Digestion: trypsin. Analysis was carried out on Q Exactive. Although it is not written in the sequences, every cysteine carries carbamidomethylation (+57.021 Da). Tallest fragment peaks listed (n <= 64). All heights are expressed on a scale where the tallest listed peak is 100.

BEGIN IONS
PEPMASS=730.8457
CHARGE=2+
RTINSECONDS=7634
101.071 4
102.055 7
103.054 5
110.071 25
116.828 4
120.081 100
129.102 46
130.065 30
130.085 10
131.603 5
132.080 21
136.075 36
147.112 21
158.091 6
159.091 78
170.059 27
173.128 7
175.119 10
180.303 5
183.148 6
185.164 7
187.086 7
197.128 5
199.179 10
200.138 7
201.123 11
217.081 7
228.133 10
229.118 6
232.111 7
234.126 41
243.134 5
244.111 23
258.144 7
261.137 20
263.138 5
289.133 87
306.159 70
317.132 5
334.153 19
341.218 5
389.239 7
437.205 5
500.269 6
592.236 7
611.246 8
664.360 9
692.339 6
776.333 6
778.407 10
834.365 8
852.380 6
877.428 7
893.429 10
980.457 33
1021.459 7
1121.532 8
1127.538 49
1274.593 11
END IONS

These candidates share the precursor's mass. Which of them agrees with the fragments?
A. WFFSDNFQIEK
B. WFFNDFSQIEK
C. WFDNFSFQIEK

Option A. In terms of matched b and y ions, the counts are 9 for A, 6 for B and 6 for C.

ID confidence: 99%
Peak labels: 101.071 = immonium Q, 102.055 = immonium E, 120.081 = immonium F, 129.102 = y1-H2O, 130.085 = y1-NH3, 147.112 = y1, 159.091 = immonium W, 243.134 = int IE, 258.144 = y2-H2O, 306.159 = a2, 334.153 = b2, 389.239 = y3, 500.269 = y4-NH3, 664.360 = y5, 778.407 = y6, 893.429 = y7, 980.457 = y8, 1127.538 = y9, 1274.593 = y10